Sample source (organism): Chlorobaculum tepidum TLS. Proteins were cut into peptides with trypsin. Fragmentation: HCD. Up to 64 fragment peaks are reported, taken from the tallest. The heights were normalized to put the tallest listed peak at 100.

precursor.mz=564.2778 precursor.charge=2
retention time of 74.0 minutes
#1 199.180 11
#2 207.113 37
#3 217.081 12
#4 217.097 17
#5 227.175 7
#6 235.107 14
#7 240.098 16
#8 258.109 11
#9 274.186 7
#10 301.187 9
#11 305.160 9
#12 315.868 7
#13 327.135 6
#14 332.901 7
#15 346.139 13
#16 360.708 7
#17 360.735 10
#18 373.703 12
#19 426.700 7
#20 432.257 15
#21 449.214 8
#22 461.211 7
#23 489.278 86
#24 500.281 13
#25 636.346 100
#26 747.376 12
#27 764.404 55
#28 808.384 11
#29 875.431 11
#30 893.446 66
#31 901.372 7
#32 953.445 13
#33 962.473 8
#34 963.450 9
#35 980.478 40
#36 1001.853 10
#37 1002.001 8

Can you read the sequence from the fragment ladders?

Neutral precursor mass: 1126.541 Da, from m/z 564.2778 at charge 2+.

y ladder (C-terminus first), start = water + proton (19.018):
y2 274.186: +255.168 = a gap (could be R + V, in either order)
y4 432.257: +158.071 = a gap (could be A + S, or G + T, in either order)
y5 489.278: +57.021 = G
y6 636.346: +147.068 = F
y7 764.404: +128.058 = Q
y8 893.446: +129.042 = E
y9 980.478: +87.032 = S
From the final y ion to the full peptide (MH+): 147.07 = F

The steps fix FSEQFG{158.071}{255.168}, where a mass stands for residues that they leave open.

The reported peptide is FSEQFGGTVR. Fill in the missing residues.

The gap of 158.071 is GT, calculated 158.069.
The gap of 255.168 is VR, calculated 255.170.
Whole peptide: calculated 1126.541 Da, measured 1126.541.

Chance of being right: 99%
Marked peaks: 207.113 = a2, 217.081 = internal SE, 217.097 = b2-H2O, 235.107 = b2, 240.098 = internal EQ-H2O, 258.109 = internal EQ, 274.186 = y2, 346.139 = b3-H2O, 373.703 = y7-H2O++, 432.257 = y4, 489.278 = y5, 636.346 = y6, 747.376 = y7-NH3, 764.404 = y7, 875.431 = y8-H2O, 893.446 = y8, 962.473 = y9-H2O, 963.450 = y9-NH3, 980.478 = y9